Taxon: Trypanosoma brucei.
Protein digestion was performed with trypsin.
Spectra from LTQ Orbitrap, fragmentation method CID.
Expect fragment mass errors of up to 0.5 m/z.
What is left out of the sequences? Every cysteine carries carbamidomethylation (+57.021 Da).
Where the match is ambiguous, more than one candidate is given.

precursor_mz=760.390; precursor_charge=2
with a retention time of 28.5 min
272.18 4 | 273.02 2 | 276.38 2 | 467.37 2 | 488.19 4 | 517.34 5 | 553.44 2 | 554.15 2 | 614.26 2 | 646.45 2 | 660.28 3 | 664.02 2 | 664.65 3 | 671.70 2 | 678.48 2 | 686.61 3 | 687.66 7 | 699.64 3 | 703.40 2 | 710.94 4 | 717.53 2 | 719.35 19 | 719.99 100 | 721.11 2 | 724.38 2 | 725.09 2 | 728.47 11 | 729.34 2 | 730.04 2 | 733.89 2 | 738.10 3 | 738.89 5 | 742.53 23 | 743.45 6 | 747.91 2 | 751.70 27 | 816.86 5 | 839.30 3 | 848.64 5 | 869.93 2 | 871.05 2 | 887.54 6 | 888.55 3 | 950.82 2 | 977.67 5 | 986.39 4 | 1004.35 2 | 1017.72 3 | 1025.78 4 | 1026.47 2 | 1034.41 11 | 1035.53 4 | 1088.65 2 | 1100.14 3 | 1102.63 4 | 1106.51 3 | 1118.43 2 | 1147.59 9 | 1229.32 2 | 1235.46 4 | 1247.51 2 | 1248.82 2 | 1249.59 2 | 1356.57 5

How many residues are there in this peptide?
Residue count: 13.

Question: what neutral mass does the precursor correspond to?
Taking the proton mass 1.00728 off the m/z and then multiplying by 2 gives 1518.765 Da.

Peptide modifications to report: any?
Yes, namely oxidation on M9.

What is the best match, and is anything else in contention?
QGVEEELAM[Oxidation]LKEK (0.99)

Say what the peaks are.
276.38 → y2
517.34 → y4
646.45 → y5-18
717.53 → y6-18
751.70 → precursor-18^2
839.30 → b8-17
848.64 → y7
977.67 → y8
986.39 → b9-17
1106.51 → y9
1356.57 → b12-17